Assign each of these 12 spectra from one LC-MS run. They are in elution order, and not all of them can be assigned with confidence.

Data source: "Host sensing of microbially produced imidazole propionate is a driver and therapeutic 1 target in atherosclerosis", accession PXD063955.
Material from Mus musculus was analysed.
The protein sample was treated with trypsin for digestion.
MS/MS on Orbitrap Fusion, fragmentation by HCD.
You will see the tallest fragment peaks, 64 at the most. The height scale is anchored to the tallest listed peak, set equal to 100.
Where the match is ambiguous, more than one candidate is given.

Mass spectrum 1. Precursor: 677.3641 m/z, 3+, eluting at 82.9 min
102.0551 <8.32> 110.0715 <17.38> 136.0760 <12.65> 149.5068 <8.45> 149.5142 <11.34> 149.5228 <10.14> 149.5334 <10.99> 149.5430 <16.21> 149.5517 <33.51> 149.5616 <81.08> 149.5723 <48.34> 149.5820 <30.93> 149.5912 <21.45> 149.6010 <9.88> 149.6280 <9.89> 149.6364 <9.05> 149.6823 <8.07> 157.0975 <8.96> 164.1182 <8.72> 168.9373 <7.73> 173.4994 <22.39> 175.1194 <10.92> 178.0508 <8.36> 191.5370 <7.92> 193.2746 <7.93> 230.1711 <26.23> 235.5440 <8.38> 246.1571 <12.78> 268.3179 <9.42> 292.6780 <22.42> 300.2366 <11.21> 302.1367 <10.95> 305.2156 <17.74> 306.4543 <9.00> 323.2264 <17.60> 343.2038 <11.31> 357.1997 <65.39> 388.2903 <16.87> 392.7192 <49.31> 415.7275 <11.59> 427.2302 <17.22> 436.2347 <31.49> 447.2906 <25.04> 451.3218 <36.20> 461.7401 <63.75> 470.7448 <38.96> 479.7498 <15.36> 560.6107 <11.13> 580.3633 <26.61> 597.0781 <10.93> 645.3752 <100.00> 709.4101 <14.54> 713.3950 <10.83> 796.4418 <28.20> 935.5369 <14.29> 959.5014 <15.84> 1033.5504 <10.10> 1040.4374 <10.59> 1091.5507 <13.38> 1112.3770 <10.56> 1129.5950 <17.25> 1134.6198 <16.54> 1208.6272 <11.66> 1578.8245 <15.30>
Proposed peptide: [TMTpro]-AAHEASSLYSEEK[TMTpro]
Certainty: high
Theoretical neutral mass: 2029.0613 Da
Precursor error: +4.5 ppm
Share of listed intensity explained: 35%
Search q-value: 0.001
Taxon: Mus musculus
Termini: one end was not made by the enzyme
Identified fragments: 102.0551 = immonium E; 110.0715 = immonium H; 136.0760 = immonium Y; 292.6780 = b3^2; 305.2156 = intact tag; 357.1997 = b4^2; 392.7192 = b5^2; 427.2302 = b6-H2O^2; 436.2347 = b6^2; 447.2906 = b2; 451.3218 = y1; 470.7448 = b7-H2O^2; 479.7498 = b7^2; 580.3633 = y2; 709.4101 = y3; 713.3950 = b4; 796.4418 = y4; 959.5014 = y5

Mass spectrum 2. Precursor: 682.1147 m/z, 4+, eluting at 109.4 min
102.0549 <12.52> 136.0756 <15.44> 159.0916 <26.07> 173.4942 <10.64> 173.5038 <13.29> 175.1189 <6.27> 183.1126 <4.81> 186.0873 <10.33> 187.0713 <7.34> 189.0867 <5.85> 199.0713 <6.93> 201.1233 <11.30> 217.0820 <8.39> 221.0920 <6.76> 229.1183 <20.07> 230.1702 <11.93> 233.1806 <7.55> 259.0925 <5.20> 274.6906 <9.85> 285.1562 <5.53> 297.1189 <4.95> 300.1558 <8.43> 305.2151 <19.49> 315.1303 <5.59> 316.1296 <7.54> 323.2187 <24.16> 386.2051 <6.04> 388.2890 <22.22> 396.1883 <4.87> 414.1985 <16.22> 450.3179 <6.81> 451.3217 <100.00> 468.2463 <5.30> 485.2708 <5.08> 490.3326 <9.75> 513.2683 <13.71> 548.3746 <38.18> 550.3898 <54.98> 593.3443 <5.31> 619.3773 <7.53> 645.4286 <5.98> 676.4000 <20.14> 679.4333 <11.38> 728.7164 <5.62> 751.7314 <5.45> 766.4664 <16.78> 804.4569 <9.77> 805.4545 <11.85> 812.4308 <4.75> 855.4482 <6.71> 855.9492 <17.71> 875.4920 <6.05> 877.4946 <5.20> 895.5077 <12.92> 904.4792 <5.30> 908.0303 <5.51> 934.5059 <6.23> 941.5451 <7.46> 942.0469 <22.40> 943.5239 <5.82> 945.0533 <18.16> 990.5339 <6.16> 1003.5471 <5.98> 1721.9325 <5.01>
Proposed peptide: VEANVQAGAGEGK[TMTpro]WEESEVK[TMTpro]
Certainty: high
Theoretical neutral mass: 2724.4216 Da
Precursor error: +3.0 ppm
Share of listed intensity explained: 52%
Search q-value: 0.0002
Taxon: Mus musculus
Identified fragments: 102.0549 = immonium E; 159.0916 = immonium W; 186.0873 = int GAG; 201.1233 = a2; 229.1183 = b2; 285.1562 = int ANV; 297.1189 = int EAN-H2O; 300.1558 = b3; 305.2151 = intact tag; 315.1303 = int EAN; 386.2051 = a4; 396.1883 = b4-H2O; 414.1985 = b4; 451.3217 = y1; 485.2708 = a5; 513.2683 = b5; 550.3898 = y2; 619.3773 = int EGK[TMTpro]; 676.4000 = int GEGK[TMTpro]; 679.4333 = y3; 766.4664 = y4; 805.4545 = int EGK[TMTpro]W; 877.4946 = y5-H2O; 895.5077 = y5; 934.5059 = y11-H2O^2

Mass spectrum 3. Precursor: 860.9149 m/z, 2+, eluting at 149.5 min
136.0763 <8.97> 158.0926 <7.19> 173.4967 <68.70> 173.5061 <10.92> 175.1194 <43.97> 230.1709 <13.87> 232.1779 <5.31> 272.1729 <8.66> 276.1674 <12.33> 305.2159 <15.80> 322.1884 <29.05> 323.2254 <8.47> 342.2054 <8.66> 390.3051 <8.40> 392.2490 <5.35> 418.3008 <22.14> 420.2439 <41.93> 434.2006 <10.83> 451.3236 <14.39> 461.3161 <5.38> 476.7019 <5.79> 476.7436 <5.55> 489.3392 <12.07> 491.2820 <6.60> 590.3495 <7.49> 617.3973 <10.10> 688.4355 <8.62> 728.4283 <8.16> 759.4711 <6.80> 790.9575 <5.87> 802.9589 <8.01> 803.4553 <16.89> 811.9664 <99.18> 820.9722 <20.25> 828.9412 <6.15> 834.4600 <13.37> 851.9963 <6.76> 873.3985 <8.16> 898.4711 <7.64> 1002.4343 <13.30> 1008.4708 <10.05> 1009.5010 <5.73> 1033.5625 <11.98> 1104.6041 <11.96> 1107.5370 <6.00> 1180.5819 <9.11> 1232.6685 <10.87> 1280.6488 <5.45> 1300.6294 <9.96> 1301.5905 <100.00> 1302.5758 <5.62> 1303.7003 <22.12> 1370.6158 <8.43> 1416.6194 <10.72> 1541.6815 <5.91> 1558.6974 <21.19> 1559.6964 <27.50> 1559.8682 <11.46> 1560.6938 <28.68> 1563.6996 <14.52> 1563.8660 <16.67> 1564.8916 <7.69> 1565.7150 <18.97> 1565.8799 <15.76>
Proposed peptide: [TMTpro]-N[Deamidated]AVEEC[Carbamidomethyl]VYEFR
Certainty: high
Theoretical neutral mass: 1719.8099 Da
Precursor error: +3.1 ppm
Share of listed intensity explained: 31%
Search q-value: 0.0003
Taxon: Mus musculus
Identified fragments: 136.0763 = immonium Y; 158.0926 = y1-NH3; 175.1194 = y1; 305.2159 = intact tag; 322.1884 = y2; 392.2490 = a1; 420.2439 = b1; 434.2006 = y3-NH3; 491.2820 = b2; 590.3495 = b3; 873.3985 = y6; 1002.4343 = y7; 1008.4708 = b6; 1107.5370 = b7; 1301.5905 = y10

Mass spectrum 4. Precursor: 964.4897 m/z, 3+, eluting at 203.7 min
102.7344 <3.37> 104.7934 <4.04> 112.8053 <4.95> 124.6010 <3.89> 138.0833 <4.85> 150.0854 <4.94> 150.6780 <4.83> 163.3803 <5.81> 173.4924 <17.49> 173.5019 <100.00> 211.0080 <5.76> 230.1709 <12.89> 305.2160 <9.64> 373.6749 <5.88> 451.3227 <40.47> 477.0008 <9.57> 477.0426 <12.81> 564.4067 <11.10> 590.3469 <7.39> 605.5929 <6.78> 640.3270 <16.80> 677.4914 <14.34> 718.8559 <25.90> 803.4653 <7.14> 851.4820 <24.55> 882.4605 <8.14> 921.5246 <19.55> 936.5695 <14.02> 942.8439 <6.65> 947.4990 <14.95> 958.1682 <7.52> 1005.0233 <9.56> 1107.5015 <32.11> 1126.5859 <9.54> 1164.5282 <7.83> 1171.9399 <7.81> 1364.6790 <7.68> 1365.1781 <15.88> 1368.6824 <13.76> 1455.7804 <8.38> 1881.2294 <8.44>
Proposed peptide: [TMTpro]-YGDLEARPDDGQNEFSDIIK[TMTpro] as its M+1 isotope
Certainty: very low
Could also be: [TMTpro]-YGDLEARPDDGQN[Deamidated]EFSDIIK[TMTpro] [very low]; [TMTpro]-YGDLEARPDDGQ[Deamidated]NEFSDIIK[TMTpro] [very low]
Identified fragments under the best match: 305.2160 = intact tag; 451.3227 = y1; 564.4067 = y2; 640.3270 = b3; 677.4914 = y3; 718.8559 = b10^2; 882.4605 = b5; 958.1682 = parent-H2O^3; 1005.0233 = y15^2; 1107.5015 = b17^2

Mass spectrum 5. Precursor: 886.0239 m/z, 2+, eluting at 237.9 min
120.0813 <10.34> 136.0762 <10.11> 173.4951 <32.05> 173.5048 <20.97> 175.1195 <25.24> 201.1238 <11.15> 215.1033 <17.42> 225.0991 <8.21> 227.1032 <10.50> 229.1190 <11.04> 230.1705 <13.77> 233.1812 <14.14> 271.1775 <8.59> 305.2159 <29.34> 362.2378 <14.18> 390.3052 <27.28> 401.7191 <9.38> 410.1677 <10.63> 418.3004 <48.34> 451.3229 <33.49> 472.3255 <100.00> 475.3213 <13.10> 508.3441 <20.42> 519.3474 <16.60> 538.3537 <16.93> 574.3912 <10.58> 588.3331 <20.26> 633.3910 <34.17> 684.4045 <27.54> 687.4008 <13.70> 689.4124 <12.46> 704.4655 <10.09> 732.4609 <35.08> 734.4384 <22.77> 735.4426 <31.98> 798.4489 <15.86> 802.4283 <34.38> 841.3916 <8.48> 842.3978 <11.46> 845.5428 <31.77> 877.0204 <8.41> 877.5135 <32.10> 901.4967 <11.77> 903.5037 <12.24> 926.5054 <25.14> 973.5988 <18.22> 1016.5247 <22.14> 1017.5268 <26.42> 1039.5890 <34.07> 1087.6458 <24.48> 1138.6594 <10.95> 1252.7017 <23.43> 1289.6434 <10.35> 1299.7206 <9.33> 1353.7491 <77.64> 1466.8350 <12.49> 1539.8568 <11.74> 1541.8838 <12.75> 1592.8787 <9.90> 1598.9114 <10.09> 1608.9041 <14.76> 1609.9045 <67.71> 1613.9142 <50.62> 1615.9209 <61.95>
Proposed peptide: [TMTpro]-ITNVLQNPDLALR
Certainty: high
Theoretical neutral mass: 1770.0324 Da
Precursor error: +0.5 ppm
Share of listed intensity explained: 48%
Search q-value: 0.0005
Termini: one end was not made by the enzyme
Identified fragments: 175.1195 = y1; 201.1238 = int DL-CO; 229.1190 = int DL; 271.1775 = y2-NH3; 305.2159 = intact tag; 390.3052 = a1; 418.3004 = b1; 472.3255 = y4; 519.3474 = b2; 633.3910 = b3; 684.4045 = y6; 704.4655 = a4; 732.4609 = b4; 798.4489 = y7; 845.5428 = b5; 877.0204 = parent-H2O^2; 877.5135 = parent-NH3^2; 926.5054 = y8; 973.5988 = b6; 1039.5890 = y9; 1087.6458 = b7; 1138.6594 = y10; 1252.7017 = y11; 1299.7206 = b9; 1353.7491 = y12

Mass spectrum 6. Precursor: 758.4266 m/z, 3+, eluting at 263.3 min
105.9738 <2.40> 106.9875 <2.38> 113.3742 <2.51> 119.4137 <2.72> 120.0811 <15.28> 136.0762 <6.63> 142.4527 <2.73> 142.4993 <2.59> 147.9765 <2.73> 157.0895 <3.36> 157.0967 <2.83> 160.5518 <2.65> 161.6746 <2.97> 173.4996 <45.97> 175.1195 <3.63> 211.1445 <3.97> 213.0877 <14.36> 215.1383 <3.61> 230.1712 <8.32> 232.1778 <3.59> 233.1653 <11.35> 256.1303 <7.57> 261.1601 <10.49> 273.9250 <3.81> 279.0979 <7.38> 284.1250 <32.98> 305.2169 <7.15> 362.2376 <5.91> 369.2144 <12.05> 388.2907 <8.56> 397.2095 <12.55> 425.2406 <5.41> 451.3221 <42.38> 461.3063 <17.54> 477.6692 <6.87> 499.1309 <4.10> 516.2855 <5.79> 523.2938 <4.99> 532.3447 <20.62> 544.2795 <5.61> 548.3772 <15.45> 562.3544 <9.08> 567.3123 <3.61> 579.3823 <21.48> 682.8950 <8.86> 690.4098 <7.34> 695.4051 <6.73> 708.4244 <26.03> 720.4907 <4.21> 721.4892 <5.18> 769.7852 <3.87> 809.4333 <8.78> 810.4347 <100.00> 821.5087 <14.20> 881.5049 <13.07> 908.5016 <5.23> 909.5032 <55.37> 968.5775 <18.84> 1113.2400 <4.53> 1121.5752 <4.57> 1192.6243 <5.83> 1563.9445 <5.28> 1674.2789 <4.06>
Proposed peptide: [TMTpro]-GVAYDVPN[Deamidated]AIFLEQK[TMTpro]
Certainty: high
Theoretical neutral mass: 2272.2600 Da
Precursor error: -0.9 ppm
Share of listed intensity explained: 70%
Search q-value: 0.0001
Taxon: Mus musculus
Identified fragments: 120.0811 = immonium F; 136.0762 = immonium Y; 213.0877 = int PN[Deamidated]; 233.1653 = int IF-CO; 261.1601 = int IF; 279.0979 = int YD; 284.1250 = int PN[Deamidated]A; 305.2169 = intact tag; 362.2376 = b1; 397.2095 = int PN[Deamidated]AI; 451.3221 = y1; 461.3063 = b2; 532.3447 = b3; 544.2795 = int PN[Deamidated]AIF; 562.3544 = y2-NH3; 579.3823 = y2; 682.8950 = y9^2; 690.4098 = y3-H2O; 695.4051 = b4; 708.4244 = y3; 810.4347 = b5; 821.5087 = y4; 881.5049 = a6; 909.5032 = b6; 968.5775 = y5; 1121.5752 = b8; 1192.6243 = b9

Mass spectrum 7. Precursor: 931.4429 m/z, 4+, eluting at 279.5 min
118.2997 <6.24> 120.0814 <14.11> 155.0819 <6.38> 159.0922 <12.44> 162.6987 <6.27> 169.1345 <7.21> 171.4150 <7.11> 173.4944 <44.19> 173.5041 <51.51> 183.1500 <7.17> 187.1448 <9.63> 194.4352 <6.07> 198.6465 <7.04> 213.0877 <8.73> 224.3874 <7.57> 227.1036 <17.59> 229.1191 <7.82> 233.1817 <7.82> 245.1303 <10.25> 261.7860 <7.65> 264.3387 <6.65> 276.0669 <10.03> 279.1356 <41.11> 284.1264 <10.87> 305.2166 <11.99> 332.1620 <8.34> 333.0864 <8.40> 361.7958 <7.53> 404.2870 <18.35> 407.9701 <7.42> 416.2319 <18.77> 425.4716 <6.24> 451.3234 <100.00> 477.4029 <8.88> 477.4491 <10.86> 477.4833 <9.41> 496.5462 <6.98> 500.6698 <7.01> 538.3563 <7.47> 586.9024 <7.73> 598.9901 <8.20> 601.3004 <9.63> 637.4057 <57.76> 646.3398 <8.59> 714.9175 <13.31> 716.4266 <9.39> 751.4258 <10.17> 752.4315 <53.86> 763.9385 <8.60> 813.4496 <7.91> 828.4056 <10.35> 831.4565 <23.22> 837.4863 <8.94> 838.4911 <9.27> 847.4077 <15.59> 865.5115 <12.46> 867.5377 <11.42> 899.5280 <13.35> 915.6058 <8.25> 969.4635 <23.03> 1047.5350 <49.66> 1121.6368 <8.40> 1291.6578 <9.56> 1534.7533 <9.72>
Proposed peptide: SEPDK[TMTpro]ADPFSFEGPEIVDC[Carbamidomethyl]DGC[Carbamidomethyl]TIDWK[TMTpro]
Certainty: fairly high
Theoretical neutral mass: 3721.7413 Da
Precursor error: +0.3 ppm
Share of listed intensity explained: 43%
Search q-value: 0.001
Taxon: Mus musculus
Identified fragments: 120.0814 = immonium F; 159.0922 = immonium W; 284.1264 = int ADP; 305.2166 = intact tag; 332.1620 = int PFS; 333.0864 = int C[Carbamidomethyl]DG; 451.3234 = y1; 637.4057 = y2; 716.4266 = int PDK[TMTpro]A; 752.4315 = y3; 831.4565 = int PDK[TMTpro]AD; 847.4077 = b13-H2O^2; 865.5115 = y4; 969.4635 = b15^2; 1047.5350 = b7; 1291.6578 = b9

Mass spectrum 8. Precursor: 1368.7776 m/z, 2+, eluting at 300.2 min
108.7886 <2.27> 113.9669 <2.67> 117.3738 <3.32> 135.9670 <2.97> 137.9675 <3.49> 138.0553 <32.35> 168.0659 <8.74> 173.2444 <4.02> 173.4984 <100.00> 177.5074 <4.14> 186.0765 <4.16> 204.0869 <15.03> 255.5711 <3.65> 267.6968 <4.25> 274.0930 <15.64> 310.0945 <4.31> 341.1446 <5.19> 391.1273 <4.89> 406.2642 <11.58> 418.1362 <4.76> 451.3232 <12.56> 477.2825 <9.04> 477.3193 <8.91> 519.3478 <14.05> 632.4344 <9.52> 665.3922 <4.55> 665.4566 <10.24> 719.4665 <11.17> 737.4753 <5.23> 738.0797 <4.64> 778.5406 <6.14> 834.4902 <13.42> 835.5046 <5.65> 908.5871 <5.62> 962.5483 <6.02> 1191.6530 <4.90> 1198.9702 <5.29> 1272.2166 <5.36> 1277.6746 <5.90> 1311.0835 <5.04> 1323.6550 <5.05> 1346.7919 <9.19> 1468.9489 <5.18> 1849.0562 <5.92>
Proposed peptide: [TMTpro]-TILSN[Deamidated]QTVDIPENVEITLK[TMTpro]
Certainty: high
Theoretical neutral mass: 2735.5454 Da
Precursor error: -1.7 ppm
Share of listed intensity explained: 27%
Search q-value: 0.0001
Identified fragments: 341.1446 = int PEN; 406.2642 = b1; 451.3232 = y1; 519.3478 = b2; 632.4344 = b3; 665.3922 = y9-NH3^2; 665.4566 = y3; 719.4665 = b4; 778.5406 = y4; 834.4902 = b5; 962.5483 = b6; 1346.7919 = y9

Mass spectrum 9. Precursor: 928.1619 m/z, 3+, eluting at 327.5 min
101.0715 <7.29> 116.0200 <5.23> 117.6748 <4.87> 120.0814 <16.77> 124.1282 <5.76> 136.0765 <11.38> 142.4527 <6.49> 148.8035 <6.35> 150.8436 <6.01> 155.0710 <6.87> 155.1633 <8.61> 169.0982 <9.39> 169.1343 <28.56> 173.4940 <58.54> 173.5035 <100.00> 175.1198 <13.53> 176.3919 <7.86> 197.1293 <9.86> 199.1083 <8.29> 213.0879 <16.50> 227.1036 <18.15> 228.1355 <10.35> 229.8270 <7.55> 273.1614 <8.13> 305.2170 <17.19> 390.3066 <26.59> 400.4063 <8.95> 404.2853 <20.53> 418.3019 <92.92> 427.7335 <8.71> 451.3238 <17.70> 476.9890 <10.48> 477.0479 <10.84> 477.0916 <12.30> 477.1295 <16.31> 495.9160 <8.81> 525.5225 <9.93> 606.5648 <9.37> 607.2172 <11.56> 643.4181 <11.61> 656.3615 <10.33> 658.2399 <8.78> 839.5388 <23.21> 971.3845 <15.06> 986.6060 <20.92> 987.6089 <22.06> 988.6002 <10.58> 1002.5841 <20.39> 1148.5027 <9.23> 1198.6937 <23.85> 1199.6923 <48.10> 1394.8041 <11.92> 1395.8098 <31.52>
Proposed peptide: [TMTpro]-IPPSGGEGDGSEPVPDFPVLLLER as its M+1 isotope
Certainty: fairly high
Theoretical neutral mass: 2780.4557 Da
Share of listed intensity explained: 39%
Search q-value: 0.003
Taxon: Mus musculus
Identified fragments: 120.0814 = immonium F; 175.1198 = y1; 305.2170 = intact tag; 390.3066 = a1; 418.3019 = b1; 643.4181 = y5; 839.5388 = y7; 986.6060 = y8; 987.6089 = y8 M+1; 1198.6937 = y10; 1199.6923 = y10 M+1; 1394.8041 = y12; 1395.8098 = y12 M+1

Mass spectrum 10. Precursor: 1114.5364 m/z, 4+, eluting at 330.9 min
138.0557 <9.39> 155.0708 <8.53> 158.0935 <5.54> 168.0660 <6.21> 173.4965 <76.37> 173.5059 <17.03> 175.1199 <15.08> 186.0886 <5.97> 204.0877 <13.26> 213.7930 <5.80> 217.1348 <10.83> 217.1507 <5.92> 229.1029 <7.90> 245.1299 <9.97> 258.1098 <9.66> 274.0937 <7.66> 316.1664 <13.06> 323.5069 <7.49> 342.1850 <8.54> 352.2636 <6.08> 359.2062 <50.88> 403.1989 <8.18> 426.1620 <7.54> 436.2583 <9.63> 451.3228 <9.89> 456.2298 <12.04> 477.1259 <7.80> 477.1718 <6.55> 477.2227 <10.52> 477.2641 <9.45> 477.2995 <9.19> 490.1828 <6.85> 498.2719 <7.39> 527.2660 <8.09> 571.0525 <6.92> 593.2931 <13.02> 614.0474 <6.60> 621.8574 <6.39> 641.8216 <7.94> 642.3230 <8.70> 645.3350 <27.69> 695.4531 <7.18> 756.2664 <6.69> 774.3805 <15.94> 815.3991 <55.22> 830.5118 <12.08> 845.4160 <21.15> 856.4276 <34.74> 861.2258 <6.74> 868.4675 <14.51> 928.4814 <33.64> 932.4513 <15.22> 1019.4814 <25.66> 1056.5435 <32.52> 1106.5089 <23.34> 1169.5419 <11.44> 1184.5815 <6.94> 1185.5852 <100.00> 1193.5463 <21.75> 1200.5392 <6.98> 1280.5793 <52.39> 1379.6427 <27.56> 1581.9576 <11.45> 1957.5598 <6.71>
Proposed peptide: [TMTpro]-MYTDIQEPM[Oxidation]LNAAQEQFGGNPFASLVSSSSSAEGTQPSR as its M+2 isotope
Certainty: low
Could also be: [TMTpro]-MYTDIQEPMLNAAQEQFGGNP[Oxidation]FASLVSSSSSAEGTQPSR as its M+2 isotope [low]
Identified fragments under the best match: 158.0935 = y1-NH3; 175.1199 = y1; 186.0886 = int NA; 217.1348 = int PF-CO; 245.1299 = int PF; 258.1098 = int QE; 316.1664 = int PFA; 359.2062 = y3; 403.1989 = int PFAS; 436.2583 = b1; 645.3350 = y6; 774.3805 = y7; 815.3991 = b4; 845.4160 = y8; 928.4814 = b5; 932.4513 = y9; 1019.4814 = y10; 1056.5435 = b6; 1106.5089 = y11; 1185.5852 = b7; 1193.5463 = y12; 1280.5793 = y13; 1379.6427 = y14

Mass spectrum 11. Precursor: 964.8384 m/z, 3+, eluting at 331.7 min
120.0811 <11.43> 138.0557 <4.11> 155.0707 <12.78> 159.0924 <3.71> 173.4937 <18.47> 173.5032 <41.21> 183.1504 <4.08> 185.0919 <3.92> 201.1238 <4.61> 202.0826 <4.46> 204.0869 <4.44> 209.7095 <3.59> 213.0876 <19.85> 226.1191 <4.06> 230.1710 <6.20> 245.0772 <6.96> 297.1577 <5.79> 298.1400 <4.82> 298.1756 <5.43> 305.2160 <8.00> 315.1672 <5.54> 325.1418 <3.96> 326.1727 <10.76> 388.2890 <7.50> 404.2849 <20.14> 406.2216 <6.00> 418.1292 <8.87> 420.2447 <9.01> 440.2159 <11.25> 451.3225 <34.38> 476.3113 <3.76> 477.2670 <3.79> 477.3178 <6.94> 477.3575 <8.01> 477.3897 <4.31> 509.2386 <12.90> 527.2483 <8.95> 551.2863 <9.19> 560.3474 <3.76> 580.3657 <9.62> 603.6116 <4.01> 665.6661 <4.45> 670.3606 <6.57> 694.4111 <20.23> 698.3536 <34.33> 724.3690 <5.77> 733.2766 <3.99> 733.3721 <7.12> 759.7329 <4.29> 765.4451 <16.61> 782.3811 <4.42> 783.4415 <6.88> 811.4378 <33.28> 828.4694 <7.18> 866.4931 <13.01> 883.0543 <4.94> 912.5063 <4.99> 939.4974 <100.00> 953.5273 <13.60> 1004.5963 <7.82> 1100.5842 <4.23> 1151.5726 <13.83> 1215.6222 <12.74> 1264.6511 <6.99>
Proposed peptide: [TMTpro]-DMFLQPDLNSLVDFSTANQ[Deamidated]K[TMTpro]
Certainty: high
Theoretical neutral mass: 2891.4872 Da
Precursor error: +2.1 ppm
Share of listed intensity explained: 63%
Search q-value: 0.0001
Taxon: Mus musculus
Identified fragments: 120.0811 = immonium F; 185.0919 = int PD-CO; 201.1238 = int SL; 202.0826 = int NS; 213.0876 = int PD; 226.1191 = int QP; 297.1577 = int LNS-H2O; 305.2160 = intact tag; 315.1672 = int LNS; 326.1727 = int PDL; 420.2447 = b1; 440.2159 = int PDLN; 451.3225 = y1; 477.2670 = y6^2; 527.2483 = int PDLNS; 551.2863 = b2; 580.3657 = y2; 670.3606 = a3; 694.4111 = y3; 698.3536 = b3; 765.4451 = y4; 783.4415 = a4; 811.4378 = b4; 866.4931 = y5; 939.4974 = b5; 953.5273 = y6; 1151.5726 = b7; 1215.6222 = y8; 1264.6511 = b8

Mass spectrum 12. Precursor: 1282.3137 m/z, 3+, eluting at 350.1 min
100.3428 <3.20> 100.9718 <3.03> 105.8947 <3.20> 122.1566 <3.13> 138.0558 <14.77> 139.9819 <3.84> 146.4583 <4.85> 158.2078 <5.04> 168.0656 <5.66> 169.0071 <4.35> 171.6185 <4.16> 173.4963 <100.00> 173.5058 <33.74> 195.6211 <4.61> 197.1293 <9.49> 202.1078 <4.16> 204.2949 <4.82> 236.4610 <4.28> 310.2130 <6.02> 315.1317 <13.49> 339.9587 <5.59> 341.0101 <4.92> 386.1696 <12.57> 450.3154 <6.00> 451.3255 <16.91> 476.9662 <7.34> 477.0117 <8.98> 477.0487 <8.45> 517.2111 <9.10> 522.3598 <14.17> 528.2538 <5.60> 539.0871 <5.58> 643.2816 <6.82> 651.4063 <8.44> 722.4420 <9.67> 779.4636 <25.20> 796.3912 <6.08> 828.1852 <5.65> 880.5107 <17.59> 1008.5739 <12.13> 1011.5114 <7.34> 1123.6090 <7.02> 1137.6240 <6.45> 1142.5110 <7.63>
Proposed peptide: NEAAMPTADAGSTLPVIAIPGIMEDELEQTGAEAK[TMTpro]
Certainty: fairly high
Theoretical neutral mass: 3843.9083 Da
Precursor error: +2.9 ppm
Share of listed intensity explained: 37%
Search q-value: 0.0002
Taxon: Mus musculus
Identified fragments: 310.2130 = int LPV; 315.1317 = b3; 386.1696 = b4; 451.3255 = y1; 517.2111 = b5; 522.3598 = y2; 528.2538 = int PGIME; 643.2816 = int PGIMED; 651.4063 = y3; 722.4420 = y4; 779.4636 = y5; 880.5107 = y6; 1008.5739 = y7; 1011.5114 = y16^2; 1137.6240 = y8